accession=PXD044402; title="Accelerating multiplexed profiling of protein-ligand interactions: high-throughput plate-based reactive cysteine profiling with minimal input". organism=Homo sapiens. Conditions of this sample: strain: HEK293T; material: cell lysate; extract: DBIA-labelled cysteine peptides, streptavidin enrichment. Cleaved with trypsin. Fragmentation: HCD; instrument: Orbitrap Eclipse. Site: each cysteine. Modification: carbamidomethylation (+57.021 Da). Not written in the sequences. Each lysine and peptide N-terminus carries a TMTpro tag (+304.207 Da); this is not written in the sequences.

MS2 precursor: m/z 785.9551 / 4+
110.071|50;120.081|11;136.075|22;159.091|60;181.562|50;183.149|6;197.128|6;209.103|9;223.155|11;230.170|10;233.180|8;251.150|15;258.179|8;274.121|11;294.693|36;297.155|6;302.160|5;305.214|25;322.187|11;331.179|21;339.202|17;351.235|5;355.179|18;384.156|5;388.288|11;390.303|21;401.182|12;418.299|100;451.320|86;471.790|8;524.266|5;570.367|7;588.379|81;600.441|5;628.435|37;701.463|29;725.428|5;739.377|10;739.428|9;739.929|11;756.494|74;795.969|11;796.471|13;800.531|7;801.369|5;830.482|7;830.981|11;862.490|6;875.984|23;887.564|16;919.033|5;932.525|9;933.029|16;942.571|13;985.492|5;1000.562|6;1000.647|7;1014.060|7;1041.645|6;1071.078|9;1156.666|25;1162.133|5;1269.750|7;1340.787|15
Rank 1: LPLQWVDIAHLCLYNLSVIHK (confidence 99%)
Chemical formula: C135[13C]14H236N32[15N]4O35S | Monoisotopic mass: 3139.7866 Da | Precursor error: +1.5 ppm | Share of listed intensity explained: 81% | Bond coverage: 19 of 20 | Source protein: Metal-response element-binding transcription factor 2 (MTF2, Q9Y483) | Protein positions: 262-282 | Order not fixed by the main ion series: P2-L3
Peak assignments: 418.299 is b1, 451.320 is y1, 588.379 is y2, 756.494 is b4, 159.091 is imm. W, 110.071 is imm. H, 628.435 is b3, 294.693 is y2²⁺, 701.463 is y3, 1156.666 is b7, 305.214 is intact tag, 875.984 is b12²⁺, 136.075 is imm. Y, 390.303 is a1, 339.202 is internal PLQ, 933.029 is b13²⁺ M+1, 887.564 is y5, 251.150 is internal HL, 1340.787 is b9, 796.471 is b11²⁺ M+1, 942.571 is b5, 401.182 is internal WVD, 322.187 is internal IAH, 739.929 is b10²⁺ M+1, 795.969 is b11²⁺, 274.121 is internal LC, 223.155 is internal HL-CO, 739.377 is internal PLQWVD, 1071.078 is b15²⁺, 209.103 is internal AH, 932.525 is b13²⁺, 739.428 is b10²⁺, 800.531 is y4, 1269.750 is b8, 1014.060 is b14²⁺, 570.367 is y2-H2O, 1000.647 is y6, 1041.645 is b6, 351.235 is y3²⁺, 600.441 is a3, 1162.133 is b17-H2O²⁺, 524.266 is internal HLCL